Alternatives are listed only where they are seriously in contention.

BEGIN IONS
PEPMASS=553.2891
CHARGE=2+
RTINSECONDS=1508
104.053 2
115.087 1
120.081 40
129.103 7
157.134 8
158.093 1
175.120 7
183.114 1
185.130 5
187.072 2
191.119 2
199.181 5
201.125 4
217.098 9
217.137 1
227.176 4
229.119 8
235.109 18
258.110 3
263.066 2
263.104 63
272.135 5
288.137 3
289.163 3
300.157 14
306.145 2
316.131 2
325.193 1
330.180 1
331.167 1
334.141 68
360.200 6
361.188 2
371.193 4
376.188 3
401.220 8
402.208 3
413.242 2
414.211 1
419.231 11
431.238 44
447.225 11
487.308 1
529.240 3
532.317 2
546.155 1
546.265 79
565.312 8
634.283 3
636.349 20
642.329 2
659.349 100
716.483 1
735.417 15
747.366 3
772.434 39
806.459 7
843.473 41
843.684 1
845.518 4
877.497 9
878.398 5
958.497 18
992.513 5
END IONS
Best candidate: FDALIDAANR, confident
Modifications: none; Chemical formula: C48H76N14O16; Precursor error: +6.6 ppm; Share of listed intensity explained: 82%; Protein: Oligopeptide/dipeptide ABC transporter, periplasmic oligopeptide/dipeptide-binding protein (DVU_0169, Q72FP4); Order taken from the database: none
Fragment annotation:
120.081 immonium F
157.134 internal-AL-CO
158.093 y1-NH3
175.120 y1
185.130 internal-AL
187.072 internal-DA
199.181 internal-LI-CO
201.125 internal-ID-CO
227.176 internal-LI
229.119 internal-ID
235.109 a2
258.110 internal-DAA
263.104 b2
272.135 y2-NH3
289.163 y2
300.157 internal-DAL
306.145 a3
316.131 b3-H2O
330.180 y6++
334.141 b3
360.200 y3
371.193 internal-IDAA
413.242 internal-DALI
414.211 y4-NH3
419.231 a4
431.238 y4
447.225 b4
529.240 y5-NH3
546.265 y5
642.329 y6-NH3
659.349 y6
772.434 y7
843.473 y8
958.497 y9

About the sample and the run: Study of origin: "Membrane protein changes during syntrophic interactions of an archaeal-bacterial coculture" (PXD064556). The study's record names Nitratidesulfovibrio vulgaris str. Hildenborough and Methanococcus maripaludis S2. Sample details: material: whole cells; medium: CCMA medium, anaerobic, 37 °C; time: stationary phase. Enzyme: trypsin. The instrument was Orbitrap Exploris 480, and the fragmentation method was HCD.